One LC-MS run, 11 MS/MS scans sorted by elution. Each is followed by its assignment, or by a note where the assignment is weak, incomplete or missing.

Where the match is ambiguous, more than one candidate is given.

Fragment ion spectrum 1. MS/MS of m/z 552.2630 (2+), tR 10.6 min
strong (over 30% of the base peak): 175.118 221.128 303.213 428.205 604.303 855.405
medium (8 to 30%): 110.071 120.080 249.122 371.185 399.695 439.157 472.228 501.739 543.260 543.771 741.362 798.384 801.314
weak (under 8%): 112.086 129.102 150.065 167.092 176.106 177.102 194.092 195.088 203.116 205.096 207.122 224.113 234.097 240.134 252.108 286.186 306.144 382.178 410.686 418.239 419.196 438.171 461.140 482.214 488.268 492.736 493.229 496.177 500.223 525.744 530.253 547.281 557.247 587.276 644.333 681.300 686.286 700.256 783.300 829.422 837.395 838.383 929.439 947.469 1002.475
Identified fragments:
H immonium 110.071
R-NH3 immonium 112.086
F immonium 120.080
int GH-CO 167.092
y1 175.118
int FG-CO 177.102
int GH 195.088
int FG 205.096
a2 221.128
b2 249.122
int GGH 252.108
y2-NH3 286.186
y2 303.213
b3 306.144
y6²⁺ 371.185
y7²⁺ 399.695
y3 418.239
y8-H2O²⁺ 419.196
y8²⁺ 428.205
int HGED 439.157
a5 472.228
b5-H2O 482.214
y9-H2O²⁺ 492.736
y9-NH3²⁺ 493.229
b5 500.223
y9²⁺ 501.739
y4-NH3 530.253
parent-H2O²⁺ 543.260
y4 547.281
b6 557.247
y5-NH3 587.276
y5 604.303
b7 686.286
y6 741.362
b8-H2O 783.300
y7 798.384
b8 801.314
y8-H2O 837.395
y8-NH3 838.383
y8 855.405
y9 1002.475
Candidate peptides:
  TFGGHGEDKR | 99%

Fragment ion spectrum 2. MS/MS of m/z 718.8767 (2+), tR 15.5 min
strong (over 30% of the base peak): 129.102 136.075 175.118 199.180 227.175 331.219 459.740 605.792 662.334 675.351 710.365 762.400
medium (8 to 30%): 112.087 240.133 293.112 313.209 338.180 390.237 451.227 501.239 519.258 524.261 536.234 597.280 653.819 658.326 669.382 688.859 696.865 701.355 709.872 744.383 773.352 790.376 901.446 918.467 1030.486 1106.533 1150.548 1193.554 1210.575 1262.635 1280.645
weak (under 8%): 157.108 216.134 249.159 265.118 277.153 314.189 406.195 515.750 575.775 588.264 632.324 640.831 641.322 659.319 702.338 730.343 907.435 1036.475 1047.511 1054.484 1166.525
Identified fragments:
R-NH3 immonium 112.087
Y immonium 136.075
y1-H2O 157.108
y1 175.118
a2 199.180
b2 227.175
int LY-CO 249.159
int YE-CO 265.118
int LY 277.153
int YE 293.112
y2-H2O 313.209
y2-NH3 314.189
y2 331.219
y5²⁺ 338.180
b3 390.237
int LYE 406.195
y7-NH3²⁺ 451.227
y7²⁺ 459.740
int NTER 501.239
y8-NH3²⁺ 515.750
y8²⁺ 524.261
int YEKD 536.234
y9-NH3²⁺ 597.280
y9²⁺ 605.792
y10-NH3²⁺ 653.819
y5-NH3 658.326
y10²⁺ 662.334
y5 675.351
parent-H2O²⁺ 709.872
parent-NH3²⁺ 710.365
b6-H2O 744.383
b6 762.400
y6-NH3 773.352
y6 790.376
y7-NH3 901.446
y7 918.467
y8-NH3 1030.486
y8 1047.511
b9 1106.533
y9-NH3 1193.554
y9 1210.575
b10 1262.635
Candidate peptides:
  ILYEKDNTERR | 99%

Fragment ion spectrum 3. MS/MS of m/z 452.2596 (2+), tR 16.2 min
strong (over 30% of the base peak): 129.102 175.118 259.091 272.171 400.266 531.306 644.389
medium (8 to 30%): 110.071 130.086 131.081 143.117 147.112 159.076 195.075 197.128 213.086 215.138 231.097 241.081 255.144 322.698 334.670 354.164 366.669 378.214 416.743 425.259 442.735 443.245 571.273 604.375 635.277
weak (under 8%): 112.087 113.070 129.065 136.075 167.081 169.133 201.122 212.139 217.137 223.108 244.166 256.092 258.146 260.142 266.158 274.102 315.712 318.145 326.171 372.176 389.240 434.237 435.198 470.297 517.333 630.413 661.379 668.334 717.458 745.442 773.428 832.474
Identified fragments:
y1-H2O 129.102
y1-NH3 130.086
a2 131.081
y1 147.112
b2 159.076
b3-H2O 256.092
b5²⁺ 258.146
b3 274.102
y5²⁺ 315.712
y3 389.240
y7²⁺ 416.743
y4 517.333
y5 630.413
y6 745.442
y7 832.474
Candidate peptides:
  ASDLKIEK | 45%
  ASDIKLEK | 45%

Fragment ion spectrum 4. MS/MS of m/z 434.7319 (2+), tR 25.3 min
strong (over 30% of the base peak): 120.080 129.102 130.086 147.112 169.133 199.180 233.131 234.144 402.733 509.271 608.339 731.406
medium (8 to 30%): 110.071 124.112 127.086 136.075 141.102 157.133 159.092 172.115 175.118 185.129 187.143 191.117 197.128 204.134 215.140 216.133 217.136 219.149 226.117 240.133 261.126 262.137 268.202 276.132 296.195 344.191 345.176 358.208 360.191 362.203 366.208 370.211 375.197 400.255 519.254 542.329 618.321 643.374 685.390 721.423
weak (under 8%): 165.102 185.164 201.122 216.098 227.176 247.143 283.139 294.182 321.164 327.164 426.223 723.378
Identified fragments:
F immonium 120.080
y1-H2O 129.102
y1-NH3 130.086
y1 147.112
b2-CH4SO 197.128
int QS 216.098
y2-H2O 216.133
int VF-CO 219.149
a2 233.131
y2 234.144
int VF 247.143
b2 261.126
int FQ 276.132
b3-CH4SO 296.195
y3-H2O 344.191
y3-NH3 345.176
b3 360.191
y3 362.203
parent-CH4SO²⁺ 402.733
parent-NH3²⁺ 426.223
y4 509.271
y5 608.339
y6 721.423
Candidate peptides:
  M(ox)LVFQSK | 99%

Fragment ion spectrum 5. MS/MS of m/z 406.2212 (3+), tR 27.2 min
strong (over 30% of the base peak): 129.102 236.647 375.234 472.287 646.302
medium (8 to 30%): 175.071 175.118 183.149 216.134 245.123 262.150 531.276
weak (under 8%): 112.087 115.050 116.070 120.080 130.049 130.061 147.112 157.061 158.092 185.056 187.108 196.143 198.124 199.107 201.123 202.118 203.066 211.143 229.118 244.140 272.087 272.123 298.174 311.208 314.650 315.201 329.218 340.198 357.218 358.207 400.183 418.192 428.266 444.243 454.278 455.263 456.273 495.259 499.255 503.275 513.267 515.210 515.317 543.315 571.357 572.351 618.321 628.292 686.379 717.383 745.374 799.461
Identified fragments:
R-NH3 immonium 112.087
y1-NH3 158.092
a2 175.071
y1 175.118
int PL-CO 183.149
b2-H2O 185.056
int SK-H2O 198.124
int LS 201.123
b2 203.066
int PL 211.143
int SK 216.134
int ID 229.118
y4²⁺ 236.647
y2-H2O 244.140
y2-NH3 245.123
y2 262.150
b3-H2O 272.087
int PLS 298.174
int SKI-H2O 311.208
b6-H2O²⁺ 314.650
int SKI 329.218
y3-NH3 358.207
y3 375.234
b4-H2O 400.183
b4 418.192
int SKID 444.243
y4-H2O 454.278
y4-NH3 455.263
y4 472.287
b5-H2O 513.267
b5 531.276
y5 571.357
b6-H2O 628.292
b6 646.302
y6 686.379
b7 745.374
y7 799.461
Candidate peptides:
  DSSKIDVPLSR | 99%

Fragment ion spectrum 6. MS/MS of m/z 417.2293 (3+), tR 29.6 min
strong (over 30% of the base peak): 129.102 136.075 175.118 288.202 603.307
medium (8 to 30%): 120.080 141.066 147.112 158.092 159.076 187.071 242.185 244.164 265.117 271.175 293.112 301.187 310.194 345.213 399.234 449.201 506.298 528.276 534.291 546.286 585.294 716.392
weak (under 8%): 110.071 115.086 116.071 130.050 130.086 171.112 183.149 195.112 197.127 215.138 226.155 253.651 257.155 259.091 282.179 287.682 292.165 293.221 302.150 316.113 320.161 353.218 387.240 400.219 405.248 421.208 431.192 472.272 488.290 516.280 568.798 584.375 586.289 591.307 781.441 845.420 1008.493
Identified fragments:
Y immonium 136.075
y1-NH3 158.092
int GE-CO 159.076
int IG 171.112
y1 175.118
int GE 187.071
b2 242.185
int EE 259.091
int YE-CO 265.117
y2-NH3 271.175
y2 288.202
int KY 292.165
int YE 293.112
int GEE 316.113
b3-H2O 387.240
y3-H2O 399.234
y3-NH3 400.219
b3 405.248
int KYE 421.208
a4 506.298
b4-H2O 516.280
y4-H2O 528.276
b4 534.291
y4 546.286
y9²⁺ 568.798
y5-H2O 585.294
y5 603.307
y6 716.392
y8 1008.493
Candidate peptides:
  LKYEIGEEIR | 99%

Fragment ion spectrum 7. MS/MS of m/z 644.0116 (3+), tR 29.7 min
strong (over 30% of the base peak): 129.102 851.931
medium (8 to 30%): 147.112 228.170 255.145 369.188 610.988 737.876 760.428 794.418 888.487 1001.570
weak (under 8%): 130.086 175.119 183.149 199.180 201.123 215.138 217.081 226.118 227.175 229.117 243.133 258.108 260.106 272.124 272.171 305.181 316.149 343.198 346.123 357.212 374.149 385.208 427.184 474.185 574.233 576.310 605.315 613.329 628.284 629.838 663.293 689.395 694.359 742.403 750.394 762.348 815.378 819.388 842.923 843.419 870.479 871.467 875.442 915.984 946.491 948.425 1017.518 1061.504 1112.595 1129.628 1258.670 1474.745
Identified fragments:
y1-H2O 129.102
y1-NH3 130.086
y1 147.112
y2-NH3 201.123
int SE 217.081
b2 228.170
int DL 229.117
int EQ 258.108
y3 305.181
int DLS 316.149
b3 343.198
int SEE 346.123
int KDL 357.212
int SEEQ 474.185
y5 576.310
y16³⁺ 610.988
y11²⁺ 629.838
y6 689.395
y12²⁺ 694.359
y13²⁺ 737.876
y7 760.428
y14²⁺ 794.418
y15-H2O²⁺ 842.923
y15-NH3²⁺ 843.419
y15²⁺ 851.931
y8-H2O 870.479
y8-NH3 871.467
y8 888.487
y16²⁺ 915.984
y9 1001.570
y10-NH3 1112.595
y10 1129.628
y11 1258.670
y13 1474.745
Candidate peptides:
  VKDLSEEQLQAIRDSAK | 99%

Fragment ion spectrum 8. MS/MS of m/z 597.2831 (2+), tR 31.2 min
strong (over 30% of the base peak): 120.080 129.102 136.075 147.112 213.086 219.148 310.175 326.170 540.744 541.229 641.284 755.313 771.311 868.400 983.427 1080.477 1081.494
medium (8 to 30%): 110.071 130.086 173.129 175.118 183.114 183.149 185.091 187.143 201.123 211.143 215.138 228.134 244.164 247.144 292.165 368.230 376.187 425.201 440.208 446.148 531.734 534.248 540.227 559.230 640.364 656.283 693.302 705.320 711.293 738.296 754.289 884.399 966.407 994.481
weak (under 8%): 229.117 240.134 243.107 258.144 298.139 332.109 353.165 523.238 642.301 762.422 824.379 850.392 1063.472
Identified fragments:
y1-H2O 129.102
y1-NH3 130.086
Y immonium 136.075
y1 147.112
a2 183.149
int PD-CO 185.091
int DL-CO 201.123
b2 211.143
int PD 213.086
int LN 228.134
int DL 229.117
y2-H2O 292.165
y2 310.175
b3 326.170
int TDD 332.109
y3 425.201
int NTDD 446.148
y9-H2O²⁺ 531.734
y4 540.227
y9²⁺ 540.744
int PDLNTD 656.283
y6-NH3 738.296
y6 755.313
y7-H2O 850.392
y7 868.400
b8 884.399
y8-NH3 966.407
y8 983.427
y9 1080.477
Candidate peptides:
  LPDLNTDDYK | 99%

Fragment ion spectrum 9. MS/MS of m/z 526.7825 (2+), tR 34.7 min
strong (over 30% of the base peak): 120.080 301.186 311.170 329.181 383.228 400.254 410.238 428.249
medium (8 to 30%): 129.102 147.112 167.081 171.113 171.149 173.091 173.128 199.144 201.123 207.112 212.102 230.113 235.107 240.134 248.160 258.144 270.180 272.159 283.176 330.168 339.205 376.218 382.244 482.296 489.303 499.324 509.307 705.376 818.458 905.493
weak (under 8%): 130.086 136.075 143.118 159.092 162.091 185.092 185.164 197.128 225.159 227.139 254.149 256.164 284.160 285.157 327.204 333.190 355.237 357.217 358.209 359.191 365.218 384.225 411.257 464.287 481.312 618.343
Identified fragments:
F immonium 120.080
y1-H2O 129.102
y1-NH3 130.086
y1 147.112
a2 207.112
b2 235.107
y2 248.160
int LSE 330.168
y3-H2O 358.209
y3-NH3 359.191
y3 376.218
y4 489.303
y5 618.343
y6 705.376
y7 818.458
y8 905.493
Candidate peptides:
  FSLSEIQTK | 99%

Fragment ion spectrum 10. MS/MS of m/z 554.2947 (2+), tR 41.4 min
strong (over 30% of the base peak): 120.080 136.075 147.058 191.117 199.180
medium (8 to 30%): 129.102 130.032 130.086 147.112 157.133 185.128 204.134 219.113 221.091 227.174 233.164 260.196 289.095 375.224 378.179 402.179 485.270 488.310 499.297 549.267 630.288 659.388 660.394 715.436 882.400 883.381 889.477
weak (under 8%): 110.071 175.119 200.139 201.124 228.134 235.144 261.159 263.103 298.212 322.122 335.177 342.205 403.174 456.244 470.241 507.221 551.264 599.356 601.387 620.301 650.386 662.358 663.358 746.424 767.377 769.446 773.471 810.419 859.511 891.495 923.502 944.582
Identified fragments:
F immonium 120.080
y1-H2O 129.102
y1-NH3 130.086
y1 147.112
a2 191.117
b2 219.113
y2 260.196
int LID 342.205
y3 375.224
int C[+71.0371]NL 402.179
int NLID 456.244
y4 488.310
y5 601.387
y6 715.436
y7 889.477
Candidate peptides:
  AFC[+71.0371]NLIDIK | 90%

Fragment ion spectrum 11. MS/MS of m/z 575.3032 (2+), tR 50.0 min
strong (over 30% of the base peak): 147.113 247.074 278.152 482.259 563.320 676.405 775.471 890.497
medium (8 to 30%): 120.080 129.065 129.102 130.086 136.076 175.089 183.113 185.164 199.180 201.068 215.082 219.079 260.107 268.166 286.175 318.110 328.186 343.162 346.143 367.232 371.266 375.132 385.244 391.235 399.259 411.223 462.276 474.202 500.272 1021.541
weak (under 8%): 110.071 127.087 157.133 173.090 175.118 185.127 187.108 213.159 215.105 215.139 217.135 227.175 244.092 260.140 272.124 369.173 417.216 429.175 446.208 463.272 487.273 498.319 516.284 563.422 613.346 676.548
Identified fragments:
b2 129.065
y1-H2O 129.102
y1-NH3 130.086
y1 147.113
int AI-CO 157.133
int TA 173.090
int AI 185.127
int VI-CO 185.164
int VI 213.159
int IT 215.139
int MD-CO 219.079
int MD 247.074
b3 260.107
y2-H2O 260.140
int ITA-H2O 268.166
y2 278.152
int ITA 286.175
int AMD 318.110
int DVI 328.186
int MDV 346.143
b4 375.132
int VITA 385.244
y3 391.235
int ITAI 399.259
int TAIM 417.216
a5 446.208
y4 462.276
b5 474.202
y5 563.320
y6 676.405
y7 775.471
y8 890.497
y9 1021.541
Candidate peptides:
  GAMDVITAIMK | 99%

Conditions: The digesting enzyme was trypsin. Acquisition details: instrument Orbitrap Exploris 480, fragmentation HCD.